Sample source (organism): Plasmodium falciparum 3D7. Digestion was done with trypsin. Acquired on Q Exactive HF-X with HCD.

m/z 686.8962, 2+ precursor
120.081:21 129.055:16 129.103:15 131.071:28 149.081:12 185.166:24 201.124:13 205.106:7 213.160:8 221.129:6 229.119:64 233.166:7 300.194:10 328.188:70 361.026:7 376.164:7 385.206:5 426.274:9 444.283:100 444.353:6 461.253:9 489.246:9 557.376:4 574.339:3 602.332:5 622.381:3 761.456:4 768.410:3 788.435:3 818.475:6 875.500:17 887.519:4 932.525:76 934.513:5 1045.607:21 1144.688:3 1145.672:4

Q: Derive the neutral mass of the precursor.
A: 1371.778 Da, calculated as (m/z − 1.00728) × 2.

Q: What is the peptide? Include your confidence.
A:
* IDVIGGGGFIPSIK | secure

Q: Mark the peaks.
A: 120.081 immonium F, 129.103 y1-H2O, 185.166 internal VI-CO, 201.124 a2, 213.160 internal VI, 229.119 b2, 300.194 a3, 328.188 b3, 426.274 y4-H2O, 444.283 y4, 761.456 y7, 818.475 y8, 875.500 y9, 932.525 y10, 1045.607 y11, 1144.688 y12

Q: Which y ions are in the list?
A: y4, y7, y8, y9, y10, y11 and y12.

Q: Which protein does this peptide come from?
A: Zinc finger protein, putative (PF3D7_1317400, A0A5K1K928), residues 93 to 106.